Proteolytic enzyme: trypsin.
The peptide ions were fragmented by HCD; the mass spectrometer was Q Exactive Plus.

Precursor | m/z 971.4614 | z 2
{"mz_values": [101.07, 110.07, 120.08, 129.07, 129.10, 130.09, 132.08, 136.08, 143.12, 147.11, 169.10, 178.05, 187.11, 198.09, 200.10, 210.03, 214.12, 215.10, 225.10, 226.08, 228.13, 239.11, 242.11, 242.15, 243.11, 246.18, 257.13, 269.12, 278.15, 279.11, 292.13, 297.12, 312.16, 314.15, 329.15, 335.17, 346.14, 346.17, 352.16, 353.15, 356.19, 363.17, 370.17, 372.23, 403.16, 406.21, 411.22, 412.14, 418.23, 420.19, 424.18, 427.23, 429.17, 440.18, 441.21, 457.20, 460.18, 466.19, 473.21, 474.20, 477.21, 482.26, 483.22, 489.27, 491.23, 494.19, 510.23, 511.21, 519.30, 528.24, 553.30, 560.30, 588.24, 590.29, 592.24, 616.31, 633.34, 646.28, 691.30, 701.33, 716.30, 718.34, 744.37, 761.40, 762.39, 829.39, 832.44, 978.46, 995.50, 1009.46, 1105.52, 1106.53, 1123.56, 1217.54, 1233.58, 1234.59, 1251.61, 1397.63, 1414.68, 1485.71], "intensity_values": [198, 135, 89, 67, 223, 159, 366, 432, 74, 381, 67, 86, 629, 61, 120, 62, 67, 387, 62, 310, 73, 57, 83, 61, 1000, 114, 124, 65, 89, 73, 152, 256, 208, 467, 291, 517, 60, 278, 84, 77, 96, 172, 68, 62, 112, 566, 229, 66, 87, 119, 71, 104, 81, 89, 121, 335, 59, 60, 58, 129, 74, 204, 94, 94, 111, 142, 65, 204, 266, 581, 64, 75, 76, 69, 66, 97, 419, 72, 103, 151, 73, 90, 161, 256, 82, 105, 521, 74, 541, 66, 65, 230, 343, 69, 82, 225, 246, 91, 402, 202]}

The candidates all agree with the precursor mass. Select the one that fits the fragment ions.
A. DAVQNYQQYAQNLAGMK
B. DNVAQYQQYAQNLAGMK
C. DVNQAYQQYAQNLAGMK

Answer: C

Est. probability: 99%
Assigned peaks:
- 147.11: y1
- 278.15: y2
- 335.17: y3
- 406.21: y4
- 519.30: y5
- 633.34: y6
- 761.40: y7
- 832.44: y8
- 995.50: y9
- 1123.56: y10
- 1251.61: y11
- 1414.68: y12
- 1485.71: y13
- 215.10: b2
- 329.15: b3
- 457.20: b4
- 528.24: b5
- 691.30: b6
- 129.10: y1-H2O
- 130.09: y1-NH3
- 616.31: y6-NH3
- 744.37: y7-NH3
- 1106.53: y10-NH3
- 1234.59: y11-NH3
- 440.18: b4-NH3
- 510.23: b5-H2O
- 511.21: b5-NH3
- 187.11: a2
- 129.07: internal-AG
- 200.10: internal-QA
- 214.12: internal-VN
- 228.13: internal-NL
- 242.15: internal-LAG
- 243.11: internal-NQ
- 257.13: internal-QQ
- 292.13: internal-YQ
- 314.15: internal-NQA
- 356.19: internal-QNL
- 363.17: internal-QAY
- 420.19: internal-YQQ
- 427.23: internal-AQNL
- 477.21: internal-NQAY
- 491.23: internal-QAYQ
- 101.07: imm. Q
- 136.08: imm. Y